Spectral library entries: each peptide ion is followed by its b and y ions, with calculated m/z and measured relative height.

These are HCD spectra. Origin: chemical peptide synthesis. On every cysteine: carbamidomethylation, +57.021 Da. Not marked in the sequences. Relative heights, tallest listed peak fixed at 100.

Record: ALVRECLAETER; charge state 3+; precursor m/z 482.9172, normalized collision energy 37
{175.119, 100} (y1); {185.128, 13} (b2); {304.162, 3} (y2); {405.209, 24} (y3); {440.298, 3} (b4)
{534.252, 28} (y4); {569.341, 5} (b5); {582.277, 8} (y9^2+); {605.289, 40} (y5); {631.812, 63} (y10^2+)
{688.354, 12} (y11^2+); {718.373, 6} (y6); {729.371, 25} (b6); {842.455, 4} (b7); {878.404, 5} (y7)
{1007.446, 7} (y8)

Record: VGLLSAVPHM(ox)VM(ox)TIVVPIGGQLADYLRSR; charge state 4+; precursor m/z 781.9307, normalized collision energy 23
{157.097, 4} (b2); {175.119, 11} (y1); {270.181, 42} (b3); {347.703, 6} (y5^2+); {383.265, 17} (b4)
{482.600, 6} (y13^3+); {541.334, 8} (b6); {634.331, 5} (b12^2+); {640.403, 10} (b7); {723.397, 62} (y13^2+)
{741.396, 6} (b14^2+); {772.931, 30} (y14^2+); {790.931, 6} (b15^2+); {796.756, 8} (y21^3+); {822.465, 31} (y15^2+)
{829.107, 99} (y22^3+); {862.129, 24} (y23^3+); {879.007, 9} (y16^2+); {880.464, 10} (y7); {885.808, 34} (y24^3+)
{914.819, 100} (y25^3+); {929.531, 11} (y17^2+); {952.514, 41} (y26^3+); {974.044, 4} (b19^2+); {1009.216, 12} (y28^3+)
{1052.583, 23} (y19^2+); {1066.584, 6} (b21^2+)

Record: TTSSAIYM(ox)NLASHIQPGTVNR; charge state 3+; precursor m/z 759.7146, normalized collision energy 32
{203.103, 28} (b2); {289.162, 5} (y2); {322.180, 3} (y6^2+); {377.167, 2} (b4); {388.230, 4} (y3)
{448.204, 8} (b5); {511.281, 7} (y9^2+); {546.299, 7} (y5); {554.797, 4} (y10^2+); {561.288, 4} (b6)
{590.315, 10} (y11^2+); {643.352, 100} (y6); {646.857, 7} (y12^2+); {703.879, 17} (y13^2+); {771.411, 40} (y7)
{777.396, 25} (y14^2+); {858.928, 55} (y15^2+); {884.495, 32} (y8); {915.470, 23} (y16^2+); {950.989, 13} (y17^2+)
{994.505, 9} (y18^2+); {994.991, 7} (b19^2+); {1021.554, 19} (y9); {1038.021, 17} (y19^2+); {1108.586, 23} (y10)
{1179.623, 24} (y11); {1292.707, 5} (y12); {1406.750, 7} (y13)

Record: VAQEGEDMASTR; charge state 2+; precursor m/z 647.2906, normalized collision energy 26
{171.113, 28} (b2); {175.119, 7} (y1); {299.171, 29} (b3); {363.199, 26} (y3); {428.214, 23} (b4)
{434.236, 33} (y4); {562.238, 50} (y10^2+); {565.276, 11} (y5); {597.756, 18} (y11^2+); {680.303, 46} (y6)
{809.346, 23} (y7); {866.367, 100} (y8); {995.410, 86} (y9); {1123.468, 23} (y10)

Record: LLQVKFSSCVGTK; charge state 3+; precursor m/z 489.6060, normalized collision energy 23
{147.113, 1} (y1); {227.175, 23} (b2); {305.182, 3} (y3); {355.234, 3} (b3); {443.210, 1} (y8^2+)
{507.258, 6} (y9^2+); {556.792, 20} (y10^2+); {564.281, 2} (y5); {620.821, 100} (y11^2+); {651.313, 3} (y6)
{677.363, 35} (y12^2+); {738.345, 4} (y7); {885.413, 8} (y8); {1013.508, 1} (y9)

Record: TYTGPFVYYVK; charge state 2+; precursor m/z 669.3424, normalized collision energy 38
{147.113, 67} (y1); {246.181, 69} (y2); {265.118, 100} (b2); {366.166, 9} (b3); {409.245, 70} (y3)
{423.187, 4} (b4); {458.252, 24} (y7^2+); {537.287, 6} (y9^2+); {572.308, 98} (y4); {667.309, 1} (b6)
{671.376, 37} (y5); {766.377, 2} (b7); {818.445, 24} (y6); {915.497, 23} (y7); {972.519, 23} (y8)
{1073.567, 23} (y9); {1236.630, 1} (y10)

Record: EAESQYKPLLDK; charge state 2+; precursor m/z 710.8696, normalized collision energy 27
{147.113, 37} (y1); {201.087, 26} (b2); {262.140, 61} (y2); {330.130, 22} (b3); {375.224, 24} (y3)
{417.162, 8} (b4); {488.308, 5} (y4); {502.792, 5} (y8^2+); {545.220, 16} (b5); {546.308, 75} (y9^2+)
{585.361, 100} (y5); {610.830, 77} (y10^2+); {637.817, 4} (b11^2+); {646.348, 42} (y11^2+); {708.284, 23} (b6)
{713.456, 46} (y6); {836.378, 7} (b7); {876.519, 57} (y7); {933.431, 1} (b8); {1004.578, 19} (y8)
{1046.515, 8} (b9); {1091.609, 41} (y9); {1159.599, 16} (b10); {1220.652, 13} (y10); {1274.626, 23} (b11)
{1291.689, 1} (y11)

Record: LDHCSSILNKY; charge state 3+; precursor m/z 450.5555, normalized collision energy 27
{182.081, 66} (y1); {229.118, 14} (b2); {269.155, 13} (y4^2+); {310.176, 89} (y2); {350.640, 4} (b6^2+)
{366.177, 10} (b3); {424.219, 48} (y3); {526.208, 6} (b4); {537.303, 100} (y4); {613.240, 9} (b5)
{618.788, 8} (y10^2+); {650.387, 14} (y5); {700.272, 55} (b6); {813.356, 20} (b7)

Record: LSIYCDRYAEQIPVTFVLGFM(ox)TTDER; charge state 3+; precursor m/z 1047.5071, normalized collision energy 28
{175.119, 10} (y1); {201.123, 9} (b2); {304.162, 38} (y2); {314.207, 3} (b3); {419.188, 9} (y3)
{458.197, 3} (y7^2+); {477.271, 2} (b4); {520.236, 8} (y4); {543.250, 5} (y9^2+); {571.769, 4} (b9^2+)
{621.284, 15} (y5); {636.290, 8} (b10^2+); {637.301, 3} (b5); {700.319, 43} (b11^2+); {756.861, 14} (b12^2+)
{768.319, 13} (y6); {805.388, 4} (b13^2+); {814.903, 7} (y14^2+); {905.446, 4} (b15^2+); {915.388, 22} (y7)
{972.409, 100} (y8); {978.980, 2} (b16^2+); {1028.514, 2} (b17^2+); {1085.493, 52} (y9); {1142.530, 9} (b9)
{1184.562, 20} (y10); {1271.573, 16} (b10); {1331.630, 14} (y11); {1332.625, 12} (y22^2+); {1399.631, 31} (b11)
{1432.678, 13} (y12); {1512.715, 64} (b12); {1531.746, 2} (y13); {1628.799, 27} (y14); {1708.836, 3} (b14)